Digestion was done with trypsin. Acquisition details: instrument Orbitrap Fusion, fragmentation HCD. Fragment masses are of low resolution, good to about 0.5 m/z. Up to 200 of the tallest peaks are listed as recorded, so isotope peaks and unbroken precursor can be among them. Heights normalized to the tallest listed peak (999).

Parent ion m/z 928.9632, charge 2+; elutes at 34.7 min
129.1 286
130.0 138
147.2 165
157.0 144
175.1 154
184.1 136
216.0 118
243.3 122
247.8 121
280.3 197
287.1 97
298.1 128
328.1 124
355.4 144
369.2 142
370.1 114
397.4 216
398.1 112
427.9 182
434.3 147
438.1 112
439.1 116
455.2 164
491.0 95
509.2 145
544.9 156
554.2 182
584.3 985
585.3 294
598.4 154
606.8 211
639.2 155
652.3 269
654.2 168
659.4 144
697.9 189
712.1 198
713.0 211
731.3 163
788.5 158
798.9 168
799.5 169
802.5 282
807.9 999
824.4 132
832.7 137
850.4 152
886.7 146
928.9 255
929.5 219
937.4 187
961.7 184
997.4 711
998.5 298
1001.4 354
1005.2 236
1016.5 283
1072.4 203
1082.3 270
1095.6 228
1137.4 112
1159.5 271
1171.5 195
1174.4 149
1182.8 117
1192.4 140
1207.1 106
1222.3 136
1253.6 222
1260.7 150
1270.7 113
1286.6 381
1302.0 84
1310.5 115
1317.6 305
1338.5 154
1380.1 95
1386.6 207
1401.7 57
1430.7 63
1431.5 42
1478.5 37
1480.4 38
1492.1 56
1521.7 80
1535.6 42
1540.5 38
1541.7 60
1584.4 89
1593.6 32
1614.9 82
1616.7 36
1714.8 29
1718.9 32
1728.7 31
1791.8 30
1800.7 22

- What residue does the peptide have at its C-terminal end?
  That is arginine (R).

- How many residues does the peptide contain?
  Length: 18 residues.

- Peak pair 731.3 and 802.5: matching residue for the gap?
  It works out to 71.2, which fits alanine (A) (residue mass 71.0).

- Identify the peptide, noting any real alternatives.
  LEPSLGTSAAQAM(+15.99)PPSQR
Confidence: 99%
Other possibilities: n/a

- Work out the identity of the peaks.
  y1-H2O 157.0 | y1 175.1 | y5 584.3 | y5+i 585.3 | y13^2 659.4 | y6 731.3 | y7 802.5 | y16^2 807.9 | y9 1001.4 | y10 1072.4 | y11 1159.5 | y12 1260.7 | y13 1317.6 | y14 1430.7 | y14+i 1431.5

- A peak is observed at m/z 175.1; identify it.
  The ion y1 accounts for m/z 175.1: the last residue (R), charge 1+.